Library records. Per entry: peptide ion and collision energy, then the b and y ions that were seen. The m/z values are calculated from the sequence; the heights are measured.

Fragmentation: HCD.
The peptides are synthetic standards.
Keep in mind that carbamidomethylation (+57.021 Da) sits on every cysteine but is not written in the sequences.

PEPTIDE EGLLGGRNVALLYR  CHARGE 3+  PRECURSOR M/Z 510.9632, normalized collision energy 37
Mz 175.119 Int 15 y1
Mz 187.071 Int 12 b2
Mz 300.155 Int 4 b3
Mz 338.182 Int 7 y2
Mz 451.266 Int 12 y3
Mz 484.270 Int 2 b10^2
Mz 531.314 Int 9 y9^2
Mz 559.825 Int 100 y10^2
Mz 564.350 Int 19 y4
Mz 616.367 Int 47 y11^2
Mz 635.388 Int 19 y5
Mz 672.909 Int 6 y12^2
Mz 701.420 Int 8 y13^2
Mz 734.456 Int 3 y6
Mz 848.499 Int 5 y7

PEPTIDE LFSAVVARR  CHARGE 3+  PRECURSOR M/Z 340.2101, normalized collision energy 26
Mz 175.119 Int 7 y1
Mz 261.160 Int 3 b2
Mz 300.701 Int 3 y5^2
Mz 336.219 Int 6 y6^2
Mz 379.735 Int 100 y7^2
Mz 402.257 Int 3 y3
Mz 453.269 Int 78 y8^2
Mz 501.326 Int 4 y4
Mz 600.394 Int 2 y5

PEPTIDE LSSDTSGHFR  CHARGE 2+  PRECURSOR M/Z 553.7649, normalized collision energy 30
Mz 175.119 Int 53 y1
Mz 201.123 Int 42 b2
Mz 322.187 Int 17 y2
Mz 403.182 Int 8 b4
Mz 410.191 Int 16 y7^2
Mz 453.707 Int 68 y8^2
Mz 497.223 Int 80 y9^2
Mz 516.268 Int 38 y4
Mz 603.300 Int 65 y5
Mz 704.347 Int 57 y6
Mz 819.374 Int 40 y7
Mz 906.406 Int 100 y8
Mz 993.438 Int 76 y9

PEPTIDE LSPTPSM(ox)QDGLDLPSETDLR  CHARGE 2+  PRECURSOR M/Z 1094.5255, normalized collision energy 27
Mz 175.119 Int 5 y1
Mz 201.123 Int 1 b2
Mz 288.203 Int 20 y2
Mz 399.224 Int 6 b4
Mz 403.230 Int 4 y3
Mz 504.278 Int 6 y4
Mz 633.320 Int 1 y5
Mz 720.352 Int 2 y6
Mz 730.344 Int 1 b7
Mz 817.405 Int 58 y7
Mz 858.403 Int 1 b8
Mz 895.417 Int 81 y16^2
Mz 930.489 Int 24 y8
Mz 945.941 Int 2 y17^2
Mz 973.430 Int 8 b9
Mz 994.467 Int 100 y18^2
Mz 1037.984 Int 10 y19^2
Mz 1045.516 Int 14 y9
Mz 1143.535 Int 2 b11
Mz 1158.600 Int 2 y10
Mz 1215.622 Int 15 y11
Mz 1258.562 Int 5 b12
Mz 1330.649 Int 8 y12
Mz 1371.646 Int 8 b13
Mz 1458.707 Int 5 y13
Mz 1605.742 Int 2 y14
Mz 1692.775 Int 1 y15
Mz 1789.827 Int 10 y16

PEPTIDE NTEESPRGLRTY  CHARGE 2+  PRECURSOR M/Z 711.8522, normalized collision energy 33
Mz 182.081 Int 17 y1
Mz 216.098 Int 54 b2
Mz 283.129 Int 11 y2
Mz 345.140 Int 12 b3
Mz 431.748 Int 21 y7^2
Mz 439.230 Int 10 y3
Mz 474.183 Int 13 b4
Mz 475.264 Int 100 y8^2
Mz 539.786 Int 77 y9^2
Mz 552.314 Int 6 y4
Mz 570.791 Int 66 b10^2
Mz 604.307 Int 13 y10^2
Mz 609.336 Int 32 y5
Mz 621.315 Int 34 b11^2
Mz 654.831 Int 17 y11^2
Mz 814.369 Int 10 b7